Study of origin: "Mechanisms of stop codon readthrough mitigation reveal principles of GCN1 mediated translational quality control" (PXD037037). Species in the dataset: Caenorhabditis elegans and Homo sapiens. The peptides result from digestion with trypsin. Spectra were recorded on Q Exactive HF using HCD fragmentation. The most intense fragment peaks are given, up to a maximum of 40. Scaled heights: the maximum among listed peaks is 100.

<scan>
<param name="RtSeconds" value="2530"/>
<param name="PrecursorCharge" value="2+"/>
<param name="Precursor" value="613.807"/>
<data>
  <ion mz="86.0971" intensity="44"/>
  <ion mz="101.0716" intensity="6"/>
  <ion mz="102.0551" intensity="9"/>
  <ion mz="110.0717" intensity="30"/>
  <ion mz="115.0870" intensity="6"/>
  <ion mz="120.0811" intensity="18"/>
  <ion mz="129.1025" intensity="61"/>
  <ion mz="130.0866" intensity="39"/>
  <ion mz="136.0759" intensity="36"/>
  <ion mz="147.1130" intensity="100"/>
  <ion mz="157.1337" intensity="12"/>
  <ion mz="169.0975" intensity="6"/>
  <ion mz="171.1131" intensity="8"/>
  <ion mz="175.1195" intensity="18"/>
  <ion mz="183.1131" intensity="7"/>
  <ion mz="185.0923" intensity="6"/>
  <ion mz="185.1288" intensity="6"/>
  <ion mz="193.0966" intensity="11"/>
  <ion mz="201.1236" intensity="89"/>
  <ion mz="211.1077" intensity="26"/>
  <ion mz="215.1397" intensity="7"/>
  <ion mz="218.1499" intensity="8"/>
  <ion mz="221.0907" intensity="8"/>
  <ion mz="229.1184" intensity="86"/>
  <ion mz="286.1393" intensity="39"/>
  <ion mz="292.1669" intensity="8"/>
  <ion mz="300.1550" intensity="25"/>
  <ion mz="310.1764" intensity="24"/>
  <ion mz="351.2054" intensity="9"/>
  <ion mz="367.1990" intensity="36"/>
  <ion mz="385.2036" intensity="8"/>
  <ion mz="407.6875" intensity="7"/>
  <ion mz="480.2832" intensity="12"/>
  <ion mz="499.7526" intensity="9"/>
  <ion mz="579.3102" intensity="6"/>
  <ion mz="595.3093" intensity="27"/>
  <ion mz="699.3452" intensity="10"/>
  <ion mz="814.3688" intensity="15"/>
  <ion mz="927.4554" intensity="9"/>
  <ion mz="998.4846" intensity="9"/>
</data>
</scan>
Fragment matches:
ion	m/z
y1	147.1130
a2	201.1236
b2	229.1184
y1-H2O	129.1025
L/I immonium	86.0971
y1-NH3	130.0866
H immonium	110.0717
b2-H2O	211.1077
b3	300.1550
y7	814.3688
AI-CO internal	157.1337
y6	699.3452
a1	102.0551
y9 2+	499.7526
y8	927.4554
y9	998.4846
y2	218.1499
VA internal	171.1131
y7 2+	407.6875
AI internal	185.1288
Q immonium	101.0716
Peptide matches: {"(ac)-SVAIDHDQTAK": 0.99}
Monoisotopic mass: 1225.5939 Da
Backbone bonds with an ion: 6 of 10
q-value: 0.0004
Taxon: Caenorhabditis elegans
Observed mass: 1225.599 Da
Order not shown by the fragments: S1-V2, H6-T9